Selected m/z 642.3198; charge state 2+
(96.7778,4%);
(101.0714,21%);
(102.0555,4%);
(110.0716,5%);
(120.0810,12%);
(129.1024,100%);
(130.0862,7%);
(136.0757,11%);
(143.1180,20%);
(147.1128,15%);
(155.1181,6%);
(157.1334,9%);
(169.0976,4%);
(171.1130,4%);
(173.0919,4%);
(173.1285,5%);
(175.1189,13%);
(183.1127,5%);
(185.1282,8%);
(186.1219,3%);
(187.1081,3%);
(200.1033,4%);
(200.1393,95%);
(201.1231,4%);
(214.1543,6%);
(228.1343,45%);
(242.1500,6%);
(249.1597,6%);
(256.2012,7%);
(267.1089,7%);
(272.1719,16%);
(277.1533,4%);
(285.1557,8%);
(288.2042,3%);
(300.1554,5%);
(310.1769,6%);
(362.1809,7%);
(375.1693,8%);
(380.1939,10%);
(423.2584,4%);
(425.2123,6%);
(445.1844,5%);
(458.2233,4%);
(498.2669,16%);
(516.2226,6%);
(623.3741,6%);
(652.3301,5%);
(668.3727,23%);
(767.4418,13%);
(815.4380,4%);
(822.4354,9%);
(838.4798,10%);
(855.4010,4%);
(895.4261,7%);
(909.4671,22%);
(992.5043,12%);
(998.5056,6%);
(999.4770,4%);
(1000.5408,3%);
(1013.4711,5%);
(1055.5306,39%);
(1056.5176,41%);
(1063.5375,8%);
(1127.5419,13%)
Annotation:
* 147.1128 = y1 +K
* 310.1769 = y2 +Y
* 423.2584 = y3 +L
* 652.3301 = y5 +ND
* 822.4354 = y7 +GL
* 909.4671 = y8 +S
* 1127.5419 = y10 +AM[+15.9949]
* 228.1343 = b2 +[+57.0215]-VA
* 375.1693 = b3 +M[+15.9949]
* 130.0862 = y1-NH3
* 992.5043 = y9-CH4SO
* 1063.5375 = y10-CH4SO
* 129.1024 = a1
* 200.1393 = a2
* 143.1180 = internal-GL-CO
* 171.1130 = internal-GL
* 249.1597 = internal-LY-CO
* 277.1533 = internal-LY
* 285.1557 = internal-GLN
* 136.0757 = Y immonium
Potential peptides: {"[+57.0215]-VAM[+15.9949]SGLNDLYK": 0.80}
Neutral mass: 1282.625 Da

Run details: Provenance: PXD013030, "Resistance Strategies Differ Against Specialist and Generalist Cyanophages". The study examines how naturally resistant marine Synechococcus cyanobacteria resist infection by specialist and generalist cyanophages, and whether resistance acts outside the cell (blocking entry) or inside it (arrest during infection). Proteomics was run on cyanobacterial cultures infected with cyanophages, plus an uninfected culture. Conditions of this sample: organism: Synechococcus; treatment: cyanophage infection. The proteins underwent trypsin digestion. Measured on Q Exactive (HCD).